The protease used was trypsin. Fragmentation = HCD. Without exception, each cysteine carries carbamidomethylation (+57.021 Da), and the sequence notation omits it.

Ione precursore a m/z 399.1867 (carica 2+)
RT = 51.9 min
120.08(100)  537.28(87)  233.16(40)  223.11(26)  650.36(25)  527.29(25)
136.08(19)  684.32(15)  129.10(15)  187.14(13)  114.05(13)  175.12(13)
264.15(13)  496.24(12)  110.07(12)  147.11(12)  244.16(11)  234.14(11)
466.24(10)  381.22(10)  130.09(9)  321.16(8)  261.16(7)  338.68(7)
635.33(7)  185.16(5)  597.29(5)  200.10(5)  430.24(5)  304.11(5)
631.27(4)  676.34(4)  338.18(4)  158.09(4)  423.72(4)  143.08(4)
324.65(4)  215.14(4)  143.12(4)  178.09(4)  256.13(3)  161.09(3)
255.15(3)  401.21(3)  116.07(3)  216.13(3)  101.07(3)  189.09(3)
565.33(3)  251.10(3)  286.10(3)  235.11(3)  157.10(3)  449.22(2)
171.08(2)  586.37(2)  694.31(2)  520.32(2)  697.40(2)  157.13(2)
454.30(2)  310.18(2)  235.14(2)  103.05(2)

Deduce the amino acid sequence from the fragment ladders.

The precursor ion (m/z 399.1867, charge 2+) has a neutral mass of 796.359 Da.

y ions, from the C-terminus, starting at water plus a proton (19.018):
y1 147.11: +128.09 = K
y2 234.14: +87.03 = S
y3 381.22: +147.08 = F
y4 496.24: +115.02 = D
y5 597.29: +101.05 = T
y6 684.32: +87.03 = S
What is left from the last y ion to MH+: 113.05 = A with the terminal +42.01

The match is [Acetyl]-ASTDFSK (calculated mass 796.360 Da).

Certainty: 0.99
Interpreted peaks:
F immonium	120.08
y6	684.32
y1-18	129.10
b1	114.05
y4	496.24
y1	147.11
y2	234.14
y3	381.22
y1-17	130.09
y5	597.29
internal STD	304.11
y2-18	216.13
internal STD-18	286.10